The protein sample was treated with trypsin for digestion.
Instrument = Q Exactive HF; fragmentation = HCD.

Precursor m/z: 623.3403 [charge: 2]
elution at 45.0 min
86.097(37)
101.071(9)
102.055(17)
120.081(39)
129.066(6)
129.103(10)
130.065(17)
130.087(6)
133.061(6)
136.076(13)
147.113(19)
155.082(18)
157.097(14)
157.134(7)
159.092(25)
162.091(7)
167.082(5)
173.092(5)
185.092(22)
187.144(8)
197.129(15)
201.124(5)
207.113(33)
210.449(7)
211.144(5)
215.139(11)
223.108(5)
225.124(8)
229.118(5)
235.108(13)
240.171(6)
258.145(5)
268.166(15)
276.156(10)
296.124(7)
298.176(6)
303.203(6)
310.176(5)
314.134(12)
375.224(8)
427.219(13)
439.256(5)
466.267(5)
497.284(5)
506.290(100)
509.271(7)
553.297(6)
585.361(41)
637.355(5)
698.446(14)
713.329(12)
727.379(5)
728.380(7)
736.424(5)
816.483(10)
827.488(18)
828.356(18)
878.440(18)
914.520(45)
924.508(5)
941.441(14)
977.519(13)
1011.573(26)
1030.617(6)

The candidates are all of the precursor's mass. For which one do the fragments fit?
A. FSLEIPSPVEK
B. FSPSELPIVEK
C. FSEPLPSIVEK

Candidate B.

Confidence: confident
Identified fragments: 86.10 [imm(L/I)], 102.06 [imm(E)], 120.08 [imm(F)], 129.10 [y1-H2O], 130.09 [y1-NH3], 147.11 [y1], 157.10 [internal-SP-CO], 167.08 [internal-SP-H2O], 185.09 [internal-SP], 201.12 [internal-VE-CO], 207.11 [a2], 211.14 [internal-LP], 229.12 [internal-VE], 235.11 [b2], 258.15 [y2-H2O], 276.16 [y2], 296.12 [internal-PSE-H2O], 314.13 [internal-PSE], 375.22 [y3], 427.22 [internal-PSEL], 439.26 [internal-PIVE], 497.28 [y9-H2O^2], 506.29 [y9^2], 585.36 [y5], 637.36 [internal-PSELPI], 698.45 [y6], 827.49 [y7], 914.52 [y8], 1011.57 [y9]